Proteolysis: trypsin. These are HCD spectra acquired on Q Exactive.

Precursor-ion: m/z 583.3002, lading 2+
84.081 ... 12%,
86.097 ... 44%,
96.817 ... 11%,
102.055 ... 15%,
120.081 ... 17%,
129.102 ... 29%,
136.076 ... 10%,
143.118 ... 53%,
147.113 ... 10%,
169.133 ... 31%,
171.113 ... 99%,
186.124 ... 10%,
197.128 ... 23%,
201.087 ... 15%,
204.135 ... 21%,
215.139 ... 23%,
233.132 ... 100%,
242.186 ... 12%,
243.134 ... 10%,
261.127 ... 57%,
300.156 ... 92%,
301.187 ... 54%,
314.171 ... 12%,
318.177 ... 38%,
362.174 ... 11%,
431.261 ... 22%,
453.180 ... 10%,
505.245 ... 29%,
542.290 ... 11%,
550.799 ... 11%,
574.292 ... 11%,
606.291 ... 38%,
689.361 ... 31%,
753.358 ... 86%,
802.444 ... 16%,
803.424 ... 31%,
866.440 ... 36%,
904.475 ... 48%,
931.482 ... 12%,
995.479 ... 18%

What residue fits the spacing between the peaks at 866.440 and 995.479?
Taking the difference yields 129.039, in agreement with glutamate (E), residue mass 129.043.

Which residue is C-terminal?
Lysine, symbol K.

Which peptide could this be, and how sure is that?
#1 VAEIFTGM[+15.9949]PGK: 0.98

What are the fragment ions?
171.113 b2+ | 300.156 b3+ | 753.358 y7+ | 301.187 y3+ | 143.118 a2+ | 86.097 imm. L/I | 606.291 y6+ | 866.440 y8+ | 689.361 y7-CH4SO+ | 129.102 y1-H2O+ | 505.245 y5+ | 215.139 internal-EI-CO | 204.135 y2+ | 995.479 y9+ | 120.081 imm. F | 802.444 y8-CH4SO+ | 201.087 internal-AE | 102.055 imm. E | 931.482 y9-CH4SO+ | 314.171 internal-AEI | 84.081 imm. K-NH3 | 542.290 b5-H2O+ | 574.292 precursor-H2O++ | 186.124 y2-H2O+ | 453.180 internal-FTGM[+15.9949] | 243.134 internal-EI | 147.113 y1+